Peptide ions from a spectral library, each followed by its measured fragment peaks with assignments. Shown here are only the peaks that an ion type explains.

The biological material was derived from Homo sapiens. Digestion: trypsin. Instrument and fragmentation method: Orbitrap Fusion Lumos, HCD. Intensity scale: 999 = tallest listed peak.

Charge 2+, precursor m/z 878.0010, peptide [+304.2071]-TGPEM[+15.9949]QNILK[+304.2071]
<peaks>
1. 305.214 342 tag ion
2. 378.267 152 a1
3. 406.262 602 b1
4. 451.320 999 y1
5. 463.283 299 b2
6. 564.404 613 y2
7. 677.487 219 y3
8. 689.378 317 b4
9. 791.530 218 y4
10. 846.002 329 precursor-CH4SO(2+)
11. 1014.516 186 b7-CH4SO
12. 1127.602 175 b8-CH4SO
</peaks>
Match confidence: high, 99%

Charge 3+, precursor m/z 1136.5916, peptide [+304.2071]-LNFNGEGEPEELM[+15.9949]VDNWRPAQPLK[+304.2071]
<peaks>
1. 305.214 74 tag ion
2. 356.144 40 internal EPE
3. 390.303 92 a1
4. 418.298 189 b1
5. 451.319 136 y1
6. 532.341 123 b2
7. 651.413 47 a3
8. 661.456 183 y3
9. 679.408 70 b3
10. 707.417 180 y9(2+)
11. 764.930 30 y10(2+)
12. 793.451 86 b4
13. 850.473 30 b5
14. 957.602 116 y6
15. 979.515 90 b6
16. 1036.537 43 b7
17. 1090.092 117 y16-CH4SO(2+)
18. 1113.705 33 y7
19. 1115.255 389 precursor-CH4SO(3+)
20. 1115.589 999 precursor-CH4SO(3+) M+1
21. 1122.091 69 y16(2+)
22. 1130.917 79 precursor-NH3(3+)
23. 1165.577 271 b8
24. 1391.670 34 b10
25. 1413.823 65 y9
26. 1528.845 31 y10
</peaks>
Match confidence: high, 99%